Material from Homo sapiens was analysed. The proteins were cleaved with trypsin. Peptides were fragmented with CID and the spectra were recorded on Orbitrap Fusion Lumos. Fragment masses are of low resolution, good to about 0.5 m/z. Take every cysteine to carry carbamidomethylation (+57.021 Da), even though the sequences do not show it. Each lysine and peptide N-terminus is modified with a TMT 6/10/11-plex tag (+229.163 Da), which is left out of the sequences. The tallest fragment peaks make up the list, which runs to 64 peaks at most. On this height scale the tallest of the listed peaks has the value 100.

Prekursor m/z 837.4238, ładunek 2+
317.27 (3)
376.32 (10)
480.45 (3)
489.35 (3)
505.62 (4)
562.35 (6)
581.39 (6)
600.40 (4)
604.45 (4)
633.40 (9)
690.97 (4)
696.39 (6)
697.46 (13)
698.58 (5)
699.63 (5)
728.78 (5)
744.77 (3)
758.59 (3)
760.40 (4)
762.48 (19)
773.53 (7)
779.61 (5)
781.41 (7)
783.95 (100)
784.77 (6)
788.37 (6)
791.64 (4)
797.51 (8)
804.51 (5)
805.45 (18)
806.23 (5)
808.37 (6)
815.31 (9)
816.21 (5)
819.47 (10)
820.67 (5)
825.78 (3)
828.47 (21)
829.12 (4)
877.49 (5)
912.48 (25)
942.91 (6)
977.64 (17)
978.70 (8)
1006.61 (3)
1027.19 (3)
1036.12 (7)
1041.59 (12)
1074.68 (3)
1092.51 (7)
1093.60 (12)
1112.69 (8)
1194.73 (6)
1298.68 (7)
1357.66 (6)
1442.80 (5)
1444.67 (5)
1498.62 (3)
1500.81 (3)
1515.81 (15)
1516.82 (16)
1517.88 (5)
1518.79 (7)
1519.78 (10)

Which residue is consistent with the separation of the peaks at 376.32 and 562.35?
The spacing comes out at 186.03. That corresponds to tryptophan (W), residue mass 186.08.

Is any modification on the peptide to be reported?
No.

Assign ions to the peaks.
{"b1": 317.27, "y1": 376.32, "b2": 480.45, "y2": 562.35, "b3": 581.39, "y3": 633.40, "y4": 762.48, "b5": 797.51, "p-18^2+": 828.47, "y5": 877.49, "b6": 912.48, "y6": 1006.61, "b7": 1041.59, "y7": 1093.60, "b8": 1112.69, "y8": 1194.73, "b9": 1298.68, "y9": 1357.66}

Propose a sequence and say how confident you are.
1. SYTSEDEAWK	near certain

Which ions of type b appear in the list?
b1, b2, b3, b5, b6, b7, b8 and b9.

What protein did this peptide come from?
Grainyhead-like protein 1 homolog (GRHL1, Q9NZI5), residues 25 to 34; the same sequence is also encoded elsewhere (other genes: 1).